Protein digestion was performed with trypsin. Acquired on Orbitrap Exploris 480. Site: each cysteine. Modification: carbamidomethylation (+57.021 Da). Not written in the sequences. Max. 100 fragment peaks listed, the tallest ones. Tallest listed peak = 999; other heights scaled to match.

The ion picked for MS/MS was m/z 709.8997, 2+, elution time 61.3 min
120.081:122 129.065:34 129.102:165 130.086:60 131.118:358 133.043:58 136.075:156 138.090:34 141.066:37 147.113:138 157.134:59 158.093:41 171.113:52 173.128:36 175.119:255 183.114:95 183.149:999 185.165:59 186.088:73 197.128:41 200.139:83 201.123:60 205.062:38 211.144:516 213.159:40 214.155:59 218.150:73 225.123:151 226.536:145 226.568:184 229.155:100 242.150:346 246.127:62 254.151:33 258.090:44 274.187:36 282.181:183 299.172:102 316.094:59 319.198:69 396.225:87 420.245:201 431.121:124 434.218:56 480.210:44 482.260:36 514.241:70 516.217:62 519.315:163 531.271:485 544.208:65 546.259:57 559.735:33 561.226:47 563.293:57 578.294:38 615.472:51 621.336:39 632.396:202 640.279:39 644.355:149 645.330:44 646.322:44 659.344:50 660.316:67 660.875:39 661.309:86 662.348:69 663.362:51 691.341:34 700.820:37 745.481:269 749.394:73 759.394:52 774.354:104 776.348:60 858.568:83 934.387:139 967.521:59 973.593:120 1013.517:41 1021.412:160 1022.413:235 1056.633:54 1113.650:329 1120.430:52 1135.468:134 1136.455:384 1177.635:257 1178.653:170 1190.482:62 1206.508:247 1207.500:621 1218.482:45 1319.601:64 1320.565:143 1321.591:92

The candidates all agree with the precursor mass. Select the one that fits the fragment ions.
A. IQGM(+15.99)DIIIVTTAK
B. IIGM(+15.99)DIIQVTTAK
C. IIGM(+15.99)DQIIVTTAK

A

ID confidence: very high
What each peak is: 147.113 y1, 218.150 y2, 319.198 y3, 420.245 y4, 519.315 y5, 632.396 y6, 745.481 y7, 858.568 y8, 973.593 y9, 242.150 b2, 299.172 b3, 129.102 y1-H2O, 130.086 y1-NH3, 200.139 y2-H2O, 201.123 y2-NH3, 1056.633 y10-CH4SO, 1113.650 y11-CH4SO, 644.355 y12-H2O(2+), 225.123 b2-NH3, 544.208 b5-NH3, 214.155 a2